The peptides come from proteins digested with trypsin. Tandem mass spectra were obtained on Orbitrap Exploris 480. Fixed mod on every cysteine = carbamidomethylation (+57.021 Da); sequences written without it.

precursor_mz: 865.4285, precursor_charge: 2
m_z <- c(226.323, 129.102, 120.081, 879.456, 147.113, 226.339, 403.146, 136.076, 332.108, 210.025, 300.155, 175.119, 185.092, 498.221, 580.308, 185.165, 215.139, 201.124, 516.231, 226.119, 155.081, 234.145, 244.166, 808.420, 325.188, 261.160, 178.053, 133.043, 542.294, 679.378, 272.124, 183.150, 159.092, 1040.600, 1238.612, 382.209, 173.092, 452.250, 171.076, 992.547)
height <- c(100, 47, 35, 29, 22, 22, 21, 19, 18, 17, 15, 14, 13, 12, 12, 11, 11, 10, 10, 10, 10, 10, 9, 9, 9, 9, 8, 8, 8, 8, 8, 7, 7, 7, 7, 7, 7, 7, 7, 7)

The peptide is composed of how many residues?
Residues: 17.

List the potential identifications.
1. STTTTDMIAEVGAAFSK (0.90)

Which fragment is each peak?
147.113 is y1, 234.145 is y2, 452.250 is y4, 580.308 is y6, 679.378 is y7, 808.420 is y8, 879.456 is y9, 992.547 is y10, 1238.612 is y12, 129.102 is y1-H2O, 171.076 is b2-H2O, 272.124 is b3-H2O, 300.155 is internal-AEV, 120.081 is imm. F

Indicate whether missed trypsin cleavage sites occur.
None present.

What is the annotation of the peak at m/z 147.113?
m/z 147.113 is labelled y1, which refers to the last residue (K), charge 1+.

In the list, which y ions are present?
y1, y2, y4, y6, y7, y8, y9, y10 and y12.

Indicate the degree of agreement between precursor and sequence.
The calculated m/z is 865.4193, so the error is +10.6 ppm.